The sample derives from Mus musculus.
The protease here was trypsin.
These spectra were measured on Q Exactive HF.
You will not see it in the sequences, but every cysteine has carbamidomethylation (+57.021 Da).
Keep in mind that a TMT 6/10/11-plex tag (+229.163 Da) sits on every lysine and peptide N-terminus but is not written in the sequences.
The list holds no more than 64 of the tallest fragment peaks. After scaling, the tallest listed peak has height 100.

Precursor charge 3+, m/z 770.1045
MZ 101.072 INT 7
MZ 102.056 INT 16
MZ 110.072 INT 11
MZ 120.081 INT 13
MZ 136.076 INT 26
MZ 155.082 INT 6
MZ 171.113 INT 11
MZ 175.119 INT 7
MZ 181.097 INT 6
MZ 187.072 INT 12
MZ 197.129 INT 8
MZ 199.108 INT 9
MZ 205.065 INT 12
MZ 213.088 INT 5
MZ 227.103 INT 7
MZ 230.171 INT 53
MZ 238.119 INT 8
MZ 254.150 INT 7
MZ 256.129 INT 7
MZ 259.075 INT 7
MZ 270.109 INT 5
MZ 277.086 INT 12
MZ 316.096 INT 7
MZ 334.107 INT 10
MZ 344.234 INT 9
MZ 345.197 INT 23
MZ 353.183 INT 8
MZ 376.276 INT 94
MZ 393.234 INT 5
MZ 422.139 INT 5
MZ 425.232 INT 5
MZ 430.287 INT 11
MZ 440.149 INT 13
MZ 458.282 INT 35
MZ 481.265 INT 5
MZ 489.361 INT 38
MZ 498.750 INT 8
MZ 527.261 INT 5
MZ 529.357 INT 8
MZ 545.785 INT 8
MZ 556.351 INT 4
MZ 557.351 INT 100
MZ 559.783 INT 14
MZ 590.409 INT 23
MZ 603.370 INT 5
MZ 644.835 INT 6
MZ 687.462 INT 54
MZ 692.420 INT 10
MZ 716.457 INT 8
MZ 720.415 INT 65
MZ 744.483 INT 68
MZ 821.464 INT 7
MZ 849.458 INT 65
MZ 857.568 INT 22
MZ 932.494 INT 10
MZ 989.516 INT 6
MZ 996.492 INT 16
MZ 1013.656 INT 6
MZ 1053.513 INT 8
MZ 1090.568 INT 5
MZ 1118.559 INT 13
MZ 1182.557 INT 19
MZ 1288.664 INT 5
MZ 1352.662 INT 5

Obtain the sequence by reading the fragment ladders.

Given a precursor m/z of 770.1045 and a charge of 3+, the neutral mass equals 2307.292 Da.

The y ladder begins at 19.018 (water plus a proton) and is read from the C-terminus:
y1 376.276: +357.258 = K(+229.16)
y2 489.361: +113.085 = L/I
y3 590.409: +101.048 = T
y4 687.462: +97.053 = P
y5 744.483: +57.021 = G
y6 857.568: +113.085 = L/I
y 1013.656: +156.088 = possibly R, or G + V
How far from the last y ion to MH+? 1294.64 = a gap (residues unknown)

Reading from the N-terminal end, the b series starts at a proton (1.007):
b1 345.197: +344.190 = D with the terminal +229.16
b2 458.282: +113.085 = L/I
b3 557.351: +99.069 = V
b4 720.415: +163.064 = Y
b5 849.458: +129.043 = E
b6 996.492: +147.034 = M(+15.99)
b7 1053.513: +57.021 = G
b8 1182.557: +129.044 = E
b10 1352.662: +170.105 = possibly A + V, or G + L/I

The complement of y 1013.656 lies 113.09 from b 1182.557: L/I
The complement of y 1013.656 lies 57.01 from b 1352.662: G
The complement of y 857.568 lies 99.08 from b 1352.662: V

DIVYEM[Oxidation]GELGVLGPTIK matches; calculated mass 2307.280 Da. The ladders do not distinguish L from I.

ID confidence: 0.99
What each peak is: 376.276 -> y1; 489.361 -> y2; 590.409 -> y3; 687.462 -> y4; 344.234 -> y4(2+); 744.483 -> y5; 857.568 -> y6; 1013.656 -> y8; 345.197 -> b1; 458.282 -> b2; 557.351 -> b3; 720.415 -> b4; 849.458 -> b5; 996.492 -> b6; 1053.513 -> b7; 1182.557 -> b8; 1352.662 -> b10; 932.494 -> b6-CH4SO; 989.516 -> b7-CH4SO; 1118.559 -> b8-CH4SO; 1288.664 -> b10-CH4SO; 430.287 -> a2; 529.357 -> a3; 692.420 -> a4; 821.464 -> a5; 155.082 -> int. GP; 171.113 -> int. LG; 181.097 -> int. PT-H2O; 187.072 -> int. GE; 199.108 -> int. PT; 205.065 -> int. M[Oxidation]G; 238.119 -> int. GPT-H2O; 256.129 -> int. GPT; 259.075 -> int. EM[Oxidation]-H2O; 277.086 -> int. EM[Oxidation]; 316.096 -> int. EM[Oxidation]G-H2O; 334.107 -> int. EM[Oxidation]G; 422.139 -> int. YEM[Oxidation]-H2O; 440.149 -> int. YEM[Oxidation]; 102.056 -> imm(E); 136.076 -> imm(Y); 230.171 -> whole tag